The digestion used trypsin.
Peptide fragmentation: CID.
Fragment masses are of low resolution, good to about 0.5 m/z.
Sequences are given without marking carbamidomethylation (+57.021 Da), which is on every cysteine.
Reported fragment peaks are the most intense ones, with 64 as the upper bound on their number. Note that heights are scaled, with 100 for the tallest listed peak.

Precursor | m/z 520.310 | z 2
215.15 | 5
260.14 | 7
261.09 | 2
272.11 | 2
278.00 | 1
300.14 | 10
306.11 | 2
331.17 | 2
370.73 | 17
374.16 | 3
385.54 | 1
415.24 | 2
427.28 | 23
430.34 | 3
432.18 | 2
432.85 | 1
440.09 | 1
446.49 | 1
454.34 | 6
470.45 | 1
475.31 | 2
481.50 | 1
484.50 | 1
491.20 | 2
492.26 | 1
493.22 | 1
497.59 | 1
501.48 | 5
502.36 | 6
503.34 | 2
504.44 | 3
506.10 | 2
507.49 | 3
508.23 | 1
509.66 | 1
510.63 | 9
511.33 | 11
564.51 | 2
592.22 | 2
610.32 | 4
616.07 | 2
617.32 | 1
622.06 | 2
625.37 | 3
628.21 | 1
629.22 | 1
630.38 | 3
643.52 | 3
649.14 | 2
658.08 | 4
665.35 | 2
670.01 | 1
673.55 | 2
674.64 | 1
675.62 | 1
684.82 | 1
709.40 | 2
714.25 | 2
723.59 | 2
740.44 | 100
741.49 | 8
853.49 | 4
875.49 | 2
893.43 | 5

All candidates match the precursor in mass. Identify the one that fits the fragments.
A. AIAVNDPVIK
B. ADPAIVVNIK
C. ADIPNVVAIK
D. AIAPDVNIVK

The answer is ADIPNVVAIK, option C. A count of matched b and y ions gives 3 for A, 6 for B, 14 for C and 2 for D.

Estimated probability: 0.99
Fragment annotation: 260.14 [y2], 272.11 [a3], 300.14 [b3], 331.17 [y3], 370.73 [y7++], 427.28 [y8++], 430.34 [y4], 592.22 [b6-H2O], 610.32 [b6], 625.37 [y6-H2O], 643.52 [y6], 709.40 [b7], 740.44 [y7], 741.49 [y7 13C], 853.49 [y8], 875.49 [b9-H2O], 893.43 [b9]